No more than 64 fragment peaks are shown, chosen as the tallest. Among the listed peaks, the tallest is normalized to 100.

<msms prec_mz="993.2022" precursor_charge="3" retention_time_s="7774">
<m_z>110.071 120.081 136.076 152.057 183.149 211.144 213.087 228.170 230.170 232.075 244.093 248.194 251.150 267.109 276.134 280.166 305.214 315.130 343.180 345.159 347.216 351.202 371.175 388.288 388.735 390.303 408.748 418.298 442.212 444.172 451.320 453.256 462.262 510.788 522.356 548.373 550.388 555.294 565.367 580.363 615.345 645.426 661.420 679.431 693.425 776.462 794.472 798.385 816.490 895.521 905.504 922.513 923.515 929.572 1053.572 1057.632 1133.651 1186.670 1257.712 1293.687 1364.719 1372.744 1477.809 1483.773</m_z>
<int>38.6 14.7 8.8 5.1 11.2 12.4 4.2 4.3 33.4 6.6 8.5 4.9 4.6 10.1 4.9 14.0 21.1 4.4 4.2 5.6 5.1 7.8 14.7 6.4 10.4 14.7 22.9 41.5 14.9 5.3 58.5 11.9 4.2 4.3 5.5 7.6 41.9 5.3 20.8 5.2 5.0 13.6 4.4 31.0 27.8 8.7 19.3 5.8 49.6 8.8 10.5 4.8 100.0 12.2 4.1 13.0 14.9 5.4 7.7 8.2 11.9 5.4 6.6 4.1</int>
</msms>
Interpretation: (+304.21)-LFQTEPLC(+57.02)AIQDAEGAIHEVK(+304.21) [high, 99%]
Modifications: a TMTpro tag on the N-terminus, carbamidomethylation on C8 and a TMTpro tag on K21
Formula: C120[13C]14H215N29[15N]4O40S
Calculated mass: 2976.5876 Da
Precursor error: -0.9 ppm
Protein: Xin actin-binding repeat-containing protein 1 (XIRP1, Q702N8)
Protein's organism: Homo sapiens
Order taken from the database: P6-L7, G15-A16
Matched peaks: b5 (923.52); y1 (451.32); y4 (816.49); y2 (550.39); b1 (418.30); imm(H) (110.07); y3 (679.43); b3 (693.43); y4²⁺ (408.75); whole tag (305.21); b2 (565.37); b4 (794.47); int. PLC(+57.02)A (442.21); b7 (1133.65); imm(F) (120.08); int. PLC(+57.02) (371.18); a1 (390.30); y7 (1057.63); int. PL (211.14); y5 (929.57); b9 (1364.72); int. PL-CO (183.15); b5-H2O (905.50); int. HE (267.11); a5 (895.52); b4-H2O (776.46); int. QD (244.09); b8 (1293.69); y9 (1257.71); b10 (1477.81); int. C(+57.02)A (232.08); int. LC(+57.02)A (345.16); y8 (1186.67); y10 (1372.74); int. QDAE (444.17); int. PLC(+57.02)AI (555.29); int. FQ (276.13); int. IH (251.15); y3-H2O (661.42); int. QDA (315.13); y11-NH3 (1483.77)

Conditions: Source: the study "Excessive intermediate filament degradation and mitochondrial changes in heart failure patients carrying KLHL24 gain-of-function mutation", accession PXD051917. This sample is of Homo sapiens origin. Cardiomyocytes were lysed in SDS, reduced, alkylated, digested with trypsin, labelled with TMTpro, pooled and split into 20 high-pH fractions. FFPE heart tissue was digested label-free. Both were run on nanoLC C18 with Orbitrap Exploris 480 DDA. Proteins were digested with trypsin. The measurements used Orbitrap Exploris 480 as the mass spectrometer and HCD for fragmentation.